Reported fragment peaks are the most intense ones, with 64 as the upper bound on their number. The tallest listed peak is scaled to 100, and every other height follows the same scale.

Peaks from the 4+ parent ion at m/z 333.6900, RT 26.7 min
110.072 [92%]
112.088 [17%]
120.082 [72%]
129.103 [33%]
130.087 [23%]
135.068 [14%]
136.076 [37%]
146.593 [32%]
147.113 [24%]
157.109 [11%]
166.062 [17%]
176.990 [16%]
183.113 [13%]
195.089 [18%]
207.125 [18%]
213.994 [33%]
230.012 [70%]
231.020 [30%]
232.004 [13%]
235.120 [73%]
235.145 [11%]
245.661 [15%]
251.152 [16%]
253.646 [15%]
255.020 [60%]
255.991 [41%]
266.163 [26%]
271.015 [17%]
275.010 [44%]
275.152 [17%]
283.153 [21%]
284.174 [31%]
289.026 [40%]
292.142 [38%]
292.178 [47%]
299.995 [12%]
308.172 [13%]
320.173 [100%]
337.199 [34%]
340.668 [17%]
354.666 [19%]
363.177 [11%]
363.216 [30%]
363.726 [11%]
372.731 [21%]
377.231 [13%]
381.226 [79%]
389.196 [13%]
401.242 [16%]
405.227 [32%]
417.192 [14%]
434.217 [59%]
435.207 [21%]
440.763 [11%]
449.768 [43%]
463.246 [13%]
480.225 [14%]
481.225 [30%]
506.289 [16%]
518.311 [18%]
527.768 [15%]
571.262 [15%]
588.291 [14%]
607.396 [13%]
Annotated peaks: 147.11 [y1 +K]; 284.17 [y2 +H]; 381.23 [y3 +P]; 607.40 [y5 +LL]; 372.73 [y6++ +H]; 401.24 [y7++ +G]; 449.77 [y8++ +P]; 320.17 [b2 +RY]; 434.22 [b3 +N]; 588.29 [b5 +PG]; 363.18 [b6++ +H]; 129.10 [y1-H2O]; 130.09 [y1-NH3]; 266.16 [y2-H2O]; 363.22 [y3-H2O]; 417.19 [b3-NH3]; 571.26 [b5-NH3]; 354.67 [b6-NH3++]; 292.18 [a2]; 292.14 [internal-PGH]; 308.17 [internal-GHL]; 405.23 [internal-PGHL]; 518.31 [internal-PGHLL]; 110.07 [imm. H]; 112.09 [imm. R-NH3]; 136.08 [imm. Y]
Leading candidate: RYNPGHLLPHK
Match confidence: 99%
Modified residues: none | Calculated mass: 1330.7258 Da | Error: +3.8 ppm | Explained intensity: 48% | Bonds covered: 8 of 10 | Species: Homo sapiens | Neutral mass: 1330.731 Da | Order not fixed by the main ion series: R1-Y2

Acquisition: The specimen is from Homo sapiens. MS2 fragmentation method: HCD.